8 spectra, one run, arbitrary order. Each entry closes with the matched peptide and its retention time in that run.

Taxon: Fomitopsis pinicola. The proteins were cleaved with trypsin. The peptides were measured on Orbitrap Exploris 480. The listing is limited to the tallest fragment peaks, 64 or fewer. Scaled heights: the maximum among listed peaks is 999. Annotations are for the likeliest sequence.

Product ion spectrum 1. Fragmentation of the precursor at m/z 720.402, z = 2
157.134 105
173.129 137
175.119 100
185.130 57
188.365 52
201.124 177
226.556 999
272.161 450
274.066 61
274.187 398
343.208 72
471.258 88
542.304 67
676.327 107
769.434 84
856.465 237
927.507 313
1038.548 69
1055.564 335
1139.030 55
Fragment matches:
175.119  y1 +R
343.208  y3 +AP
542.304  y5 +AQ
769.434  y7 +NL
856.465  y8 +S
927.507  y9 +A
1055.564  y10 +Q
201.124  b2 +SI
272.161  b3 +A
173.129  a2
157.134  internal IA-CO
185.130  internal IA
Best hit: SIAIQASNLAQAPR
ID confidence: 99%
RT (min): 48.3

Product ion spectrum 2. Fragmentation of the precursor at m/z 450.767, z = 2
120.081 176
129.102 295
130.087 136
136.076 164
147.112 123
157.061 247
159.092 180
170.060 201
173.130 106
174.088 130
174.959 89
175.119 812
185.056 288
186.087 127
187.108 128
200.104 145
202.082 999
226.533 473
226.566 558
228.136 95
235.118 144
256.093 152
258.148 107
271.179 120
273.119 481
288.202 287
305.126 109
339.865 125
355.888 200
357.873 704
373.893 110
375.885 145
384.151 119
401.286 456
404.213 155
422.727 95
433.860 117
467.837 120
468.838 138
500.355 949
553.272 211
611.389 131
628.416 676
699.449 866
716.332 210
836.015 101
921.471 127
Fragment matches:
175.119  y1 +R
288.202  y2 +L
401.286  y3 +L
500.355  y4 +V
628.416  y5 +Q
699.449  y6 +A
202.082  b2 +SN
273.119  b3 +A
271.179  y2-NH3
611.389  y5-NH3
185.056  b2-NH3
256.093  b3-NH3
384.151  b4-NH3
174.088  a2
186.087  internal NA
200.104  internal AQ
Best hit: SNAQVLLR
ID confidence: 99%
RT (min): 26.4

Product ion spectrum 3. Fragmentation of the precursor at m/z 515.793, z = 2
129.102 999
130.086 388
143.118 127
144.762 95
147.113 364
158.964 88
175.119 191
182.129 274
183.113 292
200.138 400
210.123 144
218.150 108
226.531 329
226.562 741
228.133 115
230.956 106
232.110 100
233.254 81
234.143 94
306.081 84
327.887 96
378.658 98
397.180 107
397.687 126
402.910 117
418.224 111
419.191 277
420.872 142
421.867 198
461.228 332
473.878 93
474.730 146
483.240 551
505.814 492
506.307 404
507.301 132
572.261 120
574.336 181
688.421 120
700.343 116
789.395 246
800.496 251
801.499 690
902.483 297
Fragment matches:
147.113  y1 +K
218.150  y2 +A
789.395  y7
902.483  y8 +L
129.102  y1-H2O
130.086  y1-NH3
200.138  y2-H2O
483.240  b4-NH3
Best hit: KLEEAEIAK
ID confidence: 99%
RT (min): 16.6

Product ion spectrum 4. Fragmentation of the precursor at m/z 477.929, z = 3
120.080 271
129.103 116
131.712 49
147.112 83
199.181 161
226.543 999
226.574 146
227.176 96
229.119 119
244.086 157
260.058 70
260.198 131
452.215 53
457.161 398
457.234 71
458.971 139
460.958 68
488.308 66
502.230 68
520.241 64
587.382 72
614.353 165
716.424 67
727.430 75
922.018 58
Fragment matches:
147.112  y1 +K
260.198  y2 +L
488.308  y4 +VE
587.382  y5 +V
716.424  y6 +E
520.241  b4
129.103  y1-H2O
502.230  b4-H2O
457.234  internal EVVE
120.080  imm. F
Best hit: EKDFPVEVVELK
ID confidence: 99%
RT (min): 58.6

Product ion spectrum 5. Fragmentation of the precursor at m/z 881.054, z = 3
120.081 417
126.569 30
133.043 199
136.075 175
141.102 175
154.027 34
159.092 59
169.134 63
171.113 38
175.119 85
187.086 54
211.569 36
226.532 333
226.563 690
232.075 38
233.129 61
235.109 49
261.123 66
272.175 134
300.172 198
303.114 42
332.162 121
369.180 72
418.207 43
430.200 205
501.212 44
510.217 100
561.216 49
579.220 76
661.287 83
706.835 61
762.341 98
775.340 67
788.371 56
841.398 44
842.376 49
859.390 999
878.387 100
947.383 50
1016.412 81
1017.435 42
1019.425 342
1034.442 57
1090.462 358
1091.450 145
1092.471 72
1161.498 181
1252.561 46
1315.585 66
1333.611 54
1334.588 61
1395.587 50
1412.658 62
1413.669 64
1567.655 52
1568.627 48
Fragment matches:
175.119  y1 +R
418.207  y3 +NE
661.287  y5 +NE
762.341  y6 +T
859.390  y7 +P
430.200  y7++
1019.425  y8 +C(cam)
510.217  y8++
1090.462  y9 +A
1161.498  y10 +A
1395.587  y12 +SF
1567.655  y14 +GD
300.172  b2 +IW
878.387  b7
1333.611  b12
842.376  y7-NH3
501.212  y8-H2O++
1315.585  b12-H2O
272.175  a2
232.075  internal AC(cam)
233.129  internal PY-CO
235.109  internal YA
261.123  internal PY
303.114  internal AAC(cam)
332.162  internal PYA
369.180  internal PVGD
120.081  imm. F
133.043  imm. C(cam)
136.075  imm. Y
159.092  imm. W
Best hit: IWPYASC(cam)PVGDSFAAC(cam)PTNENER
ID confidence: 99%
RT (min): 74.5

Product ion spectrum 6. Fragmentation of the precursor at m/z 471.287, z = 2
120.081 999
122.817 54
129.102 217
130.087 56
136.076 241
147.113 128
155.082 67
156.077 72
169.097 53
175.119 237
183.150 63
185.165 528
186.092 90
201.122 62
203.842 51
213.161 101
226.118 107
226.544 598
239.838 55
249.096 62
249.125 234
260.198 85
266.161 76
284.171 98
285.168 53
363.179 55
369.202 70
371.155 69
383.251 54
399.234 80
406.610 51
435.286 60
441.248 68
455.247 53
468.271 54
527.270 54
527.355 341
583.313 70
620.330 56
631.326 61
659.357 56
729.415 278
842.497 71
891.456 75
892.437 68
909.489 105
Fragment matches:
147.113  y1 +K
260.198  y2 +L
527.355  y5 +PAV
729.415  y7 +SD
842.497  y8 +L
213.161  b2 +VL
583.313  b6
129.102  y1-H2O
130.087  y1-NH3
185.165  a2
371.155  internal SDPA
Best hit: VLSDPAVLK
ID confidence: 99%
RT (min): 37.7

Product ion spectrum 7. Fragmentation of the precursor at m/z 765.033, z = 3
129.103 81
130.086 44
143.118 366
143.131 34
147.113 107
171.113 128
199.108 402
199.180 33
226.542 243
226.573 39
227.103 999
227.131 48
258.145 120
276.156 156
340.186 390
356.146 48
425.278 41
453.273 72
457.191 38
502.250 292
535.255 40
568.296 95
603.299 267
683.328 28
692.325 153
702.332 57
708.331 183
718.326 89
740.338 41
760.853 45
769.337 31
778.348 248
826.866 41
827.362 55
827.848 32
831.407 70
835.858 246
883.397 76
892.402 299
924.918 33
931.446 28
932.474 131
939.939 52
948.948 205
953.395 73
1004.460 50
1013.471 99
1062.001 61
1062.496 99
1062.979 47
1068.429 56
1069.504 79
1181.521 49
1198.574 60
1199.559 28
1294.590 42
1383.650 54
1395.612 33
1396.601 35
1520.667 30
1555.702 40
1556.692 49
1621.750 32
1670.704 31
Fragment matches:
147.113  y1 +K
276.156  y2 +E
502.250  y4 +PE
603.299  y5 +T
718.326  y6 +D
831.407  y7 +L
932.474  y8 +T
1069.504  y9 +H
535.255  y9++
1198.574  y10 +E
1383.650  y12 +GQ
692.325  y12++
1555.702  y14 +GD
778.348  y14++
1670.704  y15 +D
835.858  y15++
892.402  y16++ +L
948.948  y17++ +I
1013.471  y18++ +E
1062.001  y19++ +P
708.331  y19+++
171.113  b2 +AV
129.103  y1-H2O
130.086  y1-NH3
258.145  y2-H2O
1181.521  y10-NH3
683.328  y12-H2O++
769.337  y14-H2O++
826.866  y15-H2O++
827.362  y15-NH3++
883.397  y16-H2O++
939.939  y17-H2O++
1004.460  y18-H2O++
143.118  a2
199.108  internal TP
227.103  internal PE
340.186  internal PEI
356.146  internal PEE
453.273  internal PEIL
457.191  internal TPEE
568.296  internal PEILD
1062.496  y19++ iso1
1556.692  y14 iso1
Best hit: AVPEILDGDGQEHTLDTPEEK
ID confidence: 99%
RT (min): 54.1

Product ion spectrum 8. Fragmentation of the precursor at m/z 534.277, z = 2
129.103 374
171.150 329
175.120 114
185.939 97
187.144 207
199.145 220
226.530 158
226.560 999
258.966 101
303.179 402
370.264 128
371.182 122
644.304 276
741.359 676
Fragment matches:
175.120  y1 +R
303.179  y2 +Q
644.304  y5 +PED
741.359  y6 +P
371.182  y6++
199.145  b2 +VV
171.150  a2
Best hit: VVQPPEDQR
ID confidence: 99%
RT (min): 15.2